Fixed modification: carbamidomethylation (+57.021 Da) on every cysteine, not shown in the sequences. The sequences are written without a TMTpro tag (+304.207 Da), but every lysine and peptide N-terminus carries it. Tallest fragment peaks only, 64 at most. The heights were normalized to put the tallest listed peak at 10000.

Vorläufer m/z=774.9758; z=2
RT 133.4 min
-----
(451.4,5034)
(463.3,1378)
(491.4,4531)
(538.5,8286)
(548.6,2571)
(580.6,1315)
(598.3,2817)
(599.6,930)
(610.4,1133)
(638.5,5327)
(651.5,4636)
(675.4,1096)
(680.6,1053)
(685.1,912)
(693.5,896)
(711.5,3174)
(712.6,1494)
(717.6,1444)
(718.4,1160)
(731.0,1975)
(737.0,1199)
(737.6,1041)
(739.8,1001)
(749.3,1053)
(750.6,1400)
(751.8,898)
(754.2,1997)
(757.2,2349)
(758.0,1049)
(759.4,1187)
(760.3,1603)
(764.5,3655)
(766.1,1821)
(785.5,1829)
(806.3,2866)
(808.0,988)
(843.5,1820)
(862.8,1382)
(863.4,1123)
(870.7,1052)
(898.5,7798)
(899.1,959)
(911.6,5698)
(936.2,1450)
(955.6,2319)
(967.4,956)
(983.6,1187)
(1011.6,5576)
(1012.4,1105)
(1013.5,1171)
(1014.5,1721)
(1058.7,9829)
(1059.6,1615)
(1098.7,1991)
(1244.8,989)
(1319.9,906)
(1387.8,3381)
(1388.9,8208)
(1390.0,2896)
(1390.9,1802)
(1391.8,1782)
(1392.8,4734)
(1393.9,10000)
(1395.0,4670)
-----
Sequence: WFFLISK
Probability correct: 0.65
Other contenders: WFFLLSK, 0.35
These differ only by I and L, which have the same mass.
Neutral mass: 1547.937 Da
Interpreted peaks for the leading candidate:
  1058.7 y(6)
  538.5 y(2)
  898.5 b(4)
  911.6 y(5)
  1011.6 b(5)
  638.5 b(2)
  451.4 y(1)
  651.5 y(3)
  491.4 b(1)
  764.5 y(4)
  1098.7 b(6)
  785.5 b(3)
  766.1 precursor-H2O^2
  1059.6 y(6) 13C
  463.3 a(1)
  610.4 a(2)

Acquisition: The specimen is from Mus musculus. The sample: material: retina; mixed conditions: nine mouse strains at 4, 12 and 18 months, both sexes, plus pooled carrier channel. Proteins were cut into peptides with trypsin. Fragmentation was carried out by CID, with Orbitrap Eclipse as the instrument. The fragment scans are low resolution (about ±0.5 m/z).